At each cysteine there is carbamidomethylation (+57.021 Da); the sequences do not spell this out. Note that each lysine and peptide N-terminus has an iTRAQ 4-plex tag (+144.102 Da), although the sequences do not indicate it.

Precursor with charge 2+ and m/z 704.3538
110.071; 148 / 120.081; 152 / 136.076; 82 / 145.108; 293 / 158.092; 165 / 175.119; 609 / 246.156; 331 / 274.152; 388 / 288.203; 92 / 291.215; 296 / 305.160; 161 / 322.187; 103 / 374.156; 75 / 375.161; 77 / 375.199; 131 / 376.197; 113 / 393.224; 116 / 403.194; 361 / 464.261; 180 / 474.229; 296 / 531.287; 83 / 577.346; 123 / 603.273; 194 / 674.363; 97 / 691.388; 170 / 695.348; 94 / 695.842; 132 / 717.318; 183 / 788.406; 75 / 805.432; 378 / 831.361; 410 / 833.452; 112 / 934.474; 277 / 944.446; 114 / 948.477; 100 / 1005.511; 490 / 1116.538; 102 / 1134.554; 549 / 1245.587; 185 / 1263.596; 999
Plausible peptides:
1) EEAENNLAAFR: 99%
Elemental formula: C57[13C]3H94N17[15N]O21 | Theoretical neutral mass: 1406.6912 Da | Matched intensity: 75% | Backbone bonds with an ion: 10 of 10 | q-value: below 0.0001 | From protein: Desmin (Des, P31001) | Protein positions: 201-211 | Neutral mass: 1406.693 Da
Labelled peaks: 175.119: y1, 1134.554: y10, 1005.511: y9, 831.361: b6, 274.152: b1, 805.432: y7, 403.194: b2, 246.156: a1, 474.229: b3, 145.108: whole tag, 934.474: y8, 603.273: b4, 717.318: b5, 464.261: y4, 691.388: y6, 158.092: y1-NH3, 305.160: y2-NH3, 120.081: imm(F), 695.842: prec-NH3²⁺, 375.199: a2, 577.346: y5, 393.224: y3, 944.446: b7, 376.197: y3-NH3, 322.187: y2, 1116.538: y10-H2O, 674.363: y6-NH3, 695.348: prec-H2O²⁺, 788.406: y7-NH3

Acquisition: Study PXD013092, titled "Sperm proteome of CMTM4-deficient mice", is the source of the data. The biological material was derived from Mus musculus. The sample: material: sperm; itraq mix: Cmtm4 knockout and wild type. Peptides were generated by digestion with trypsin. The experiment used Q Exactive as its mass spectrometer.